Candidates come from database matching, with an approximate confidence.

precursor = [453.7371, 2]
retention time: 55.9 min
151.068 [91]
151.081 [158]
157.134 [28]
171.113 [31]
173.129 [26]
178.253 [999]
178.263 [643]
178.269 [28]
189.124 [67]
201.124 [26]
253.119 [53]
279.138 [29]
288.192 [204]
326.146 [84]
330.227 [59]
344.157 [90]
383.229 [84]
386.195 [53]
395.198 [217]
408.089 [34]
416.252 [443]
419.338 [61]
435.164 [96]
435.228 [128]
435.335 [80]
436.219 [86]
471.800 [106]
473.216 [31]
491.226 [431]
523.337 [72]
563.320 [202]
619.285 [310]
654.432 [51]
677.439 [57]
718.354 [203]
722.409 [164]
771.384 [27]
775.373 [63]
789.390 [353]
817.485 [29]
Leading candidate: GQSAFQVAV (high, 99%)
Monoisotopic mass: 905.4607 Da
Mass error: -1.1 ppm
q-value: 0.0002
Organism: Homo sapiens
Neutral mass: 905.460 Da
Fragment matches: y(2)-H2O 171.113; y(2) 189.124; y(3) 288.192; b(4)-H2O 326.146; b(4) 344.157; y(4) 416.252; b(5)-H2O 473.216; b(5) 491.226; y(5) 563.320; b(6) 619.285; b(7) 718.354; b(8)-H2O 771.384; b(8) 789.390

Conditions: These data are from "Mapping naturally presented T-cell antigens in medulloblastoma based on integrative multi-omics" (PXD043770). Origin (species): Homo sapiens. Experimental condition: material: brain tumor tissue; clinical group: medulloblastoma; extract: HLA class I immunoprecipitation (W6/32). No protease was used to prepare these peptides. Recorded with CID fragmentation (instrument: Orbitrap Fusion Lumos).